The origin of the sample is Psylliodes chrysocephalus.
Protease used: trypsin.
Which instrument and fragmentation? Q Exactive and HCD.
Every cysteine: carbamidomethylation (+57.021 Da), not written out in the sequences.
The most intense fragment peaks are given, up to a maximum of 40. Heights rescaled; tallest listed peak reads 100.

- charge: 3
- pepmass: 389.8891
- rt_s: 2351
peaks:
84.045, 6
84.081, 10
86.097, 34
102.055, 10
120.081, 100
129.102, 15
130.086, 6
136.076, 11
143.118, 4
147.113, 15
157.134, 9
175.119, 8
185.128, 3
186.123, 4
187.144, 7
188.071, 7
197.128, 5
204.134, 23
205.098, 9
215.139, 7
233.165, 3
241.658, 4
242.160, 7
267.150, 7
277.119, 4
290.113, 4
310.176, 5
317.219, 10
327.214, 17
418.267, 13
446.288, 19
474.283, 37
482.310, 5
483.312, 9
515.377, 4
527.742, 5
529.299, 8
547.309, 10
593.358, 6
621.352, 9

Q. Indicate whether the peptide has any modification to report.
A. No, none.

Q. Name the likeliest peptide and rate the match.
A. RLGFFETLGK (firm)

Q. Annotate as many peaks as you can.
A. 147.113 y1; 204.134 y2; 317.219 y3; 418.267 y4; 547.309 y5; 327.214 b3; 474.283 b4; 621.352 b5; 129.102 y1-H2O; 130.086 y1-NH3; 186.123 y2-H2O; 529.299 y5-H2O; 446.288 a4; 593.358 a5; 187.144 internal TL-CO; 197.128 internal TL-H2O; 205.098 internal GF; 215.139 internal TL; 277.119 internal FE; 84.045 imm E-H2O; 84.081 imm K-NH3; 86.097 imm L/I; 102.055 imm E; 120.081 imm F

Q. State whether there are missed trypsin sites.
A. Yes, 1; the enzyme did not cut after R1.

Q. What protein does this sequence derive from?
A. PurE domain-containing protein (PSYICH_LOCUS7516, A0A9P0GA29), residues 410 to 419.

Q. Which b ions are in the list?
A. b3, b4 and b5.